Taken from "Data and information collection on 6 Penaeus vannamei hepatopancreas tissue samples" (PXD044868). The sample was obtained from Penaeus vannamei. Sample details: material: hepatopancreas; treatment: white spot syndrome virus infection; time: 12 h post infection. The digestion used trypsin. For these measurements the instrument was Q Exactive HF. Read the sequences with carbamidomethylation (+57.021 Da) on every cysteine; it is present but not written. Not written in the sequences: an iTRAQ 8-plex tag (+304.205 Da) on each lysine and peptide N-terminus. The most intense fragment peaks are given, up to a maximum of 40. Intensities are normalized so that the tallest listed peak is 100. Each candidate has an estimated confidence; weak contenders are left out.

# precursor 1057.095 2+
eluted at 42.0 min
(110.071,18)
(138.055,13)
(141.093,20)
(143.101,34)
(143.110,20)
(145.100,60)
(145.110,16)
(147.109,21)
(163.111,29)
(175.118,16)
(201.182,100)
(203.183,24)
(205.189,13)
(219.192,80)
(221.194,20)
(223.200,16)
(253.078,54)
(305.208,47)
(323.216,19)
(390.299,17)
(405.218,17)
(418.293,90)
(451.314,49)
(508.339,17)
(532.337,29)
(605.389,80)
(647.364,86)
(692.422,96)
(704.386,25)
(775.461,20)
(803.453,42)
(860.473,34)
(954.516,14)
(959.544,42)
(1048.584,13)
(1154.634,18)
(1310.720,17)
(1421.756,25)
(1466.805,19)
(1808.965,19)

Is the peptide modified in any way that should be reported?
None to report.

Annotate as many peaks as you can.
451.31 (y1 +K), 508.34 (y2 +G), 605.39 (y3 +P), 692.42 (y4 +S), 954.52 (y6 +FD), 1154.63 (y8 +VT), 1310.72 (y10 +GV), 1466.81 (y12 +GV), 418.29 (b1 +I), 532.34 (b2 +N), 647.36 (b3 +D), 704.39 (b4 +G), 803.45 (b5 +V), 860.47 (b6 +G), 959.54 (b7 +V), 1421.76 (b11), 390.30 (a1), 775.46 (a5), 1048.58 (prec-17(2+))

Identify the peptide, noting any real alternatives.
  INDGVGVVTFDSPGK: 0.99

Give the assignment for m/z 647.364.
Ion: b3. m/z: 647.364. Corresponds to the first 3 residues (IND), charge 1+.

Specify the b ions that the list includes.
b1, b2, b3, b4, b5, b6, b7 and b11.

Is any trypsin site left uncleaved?
No.